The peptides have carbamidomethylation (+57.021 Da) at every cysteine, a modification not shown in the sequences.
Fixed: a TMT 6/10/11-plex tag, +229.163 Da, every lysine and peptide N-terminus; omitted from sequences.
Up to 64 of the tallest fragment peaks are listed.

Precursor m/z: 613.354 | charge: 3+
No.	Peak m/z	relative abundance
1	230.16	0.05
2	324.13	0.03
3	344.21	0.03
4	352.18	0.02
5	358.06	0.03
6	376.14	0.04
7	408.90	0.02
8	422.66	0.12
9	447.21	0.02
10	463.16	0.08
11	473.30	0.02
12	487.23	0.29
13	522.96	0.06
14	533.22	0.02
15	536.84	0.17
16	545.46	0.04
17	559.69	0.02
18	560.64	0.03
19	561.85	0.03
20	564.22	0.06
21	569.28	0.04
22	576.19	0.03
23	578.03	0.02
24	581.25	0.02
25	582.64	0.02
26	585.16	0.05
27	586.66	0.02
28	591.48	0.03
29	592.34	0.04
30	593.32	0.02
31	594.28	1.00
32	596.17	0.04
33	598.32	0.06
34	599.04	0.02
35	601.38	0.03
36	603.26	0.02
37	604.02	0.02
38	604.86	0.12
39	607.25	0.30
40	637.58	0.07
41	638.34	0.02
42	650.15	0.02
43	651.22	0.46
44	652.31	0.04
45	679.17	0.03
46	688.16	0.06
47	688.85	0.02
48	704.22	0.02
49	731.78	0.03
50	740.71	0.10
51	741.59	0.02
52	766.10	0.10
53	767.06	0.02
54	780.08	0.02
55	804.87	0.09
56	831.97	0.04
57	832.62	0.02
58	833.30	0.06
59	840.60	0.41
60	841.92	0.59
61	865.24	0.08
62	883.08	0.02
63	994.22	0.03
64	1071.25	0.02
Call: QKEEVDSTSK, 0.99
Modifications: only the fixed ones
Monoisotopic mass: 1837.0401 Da
Matched intensity: 52%
Backbone bonds with an ion: 8 of 9
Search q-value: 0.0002
Protein: PHD finger protein 3 (Phf3, B2RQG2)
Residues: 1073-1082
Taxon: Mus musculus
Observed mass: 1837.040 Da
Peak annotations: {"376.14": "y1", "422.66": "b3^2", "463.16": "y2", "487.23": "b4^2", "536.84": "b5^2", "564.22": "y3", "594.28": "b6^2", "607.25": "precursor-18^3", "651.22": "y4", "652.31": "y4 isotope", "688.16": "b8^2", "740.71": "y9^2", "766.10": "y5", "767.06": "y5 isotope"}

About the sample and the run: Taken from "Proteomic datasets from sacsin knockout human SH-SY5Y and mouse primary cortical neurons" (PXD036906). The sample material stems from Mus musculus. The sample was digested using trypsin. Fragmentation was carried out by CID. Low-resolution MS/MS; allow 0.5 m/z on fragment masses.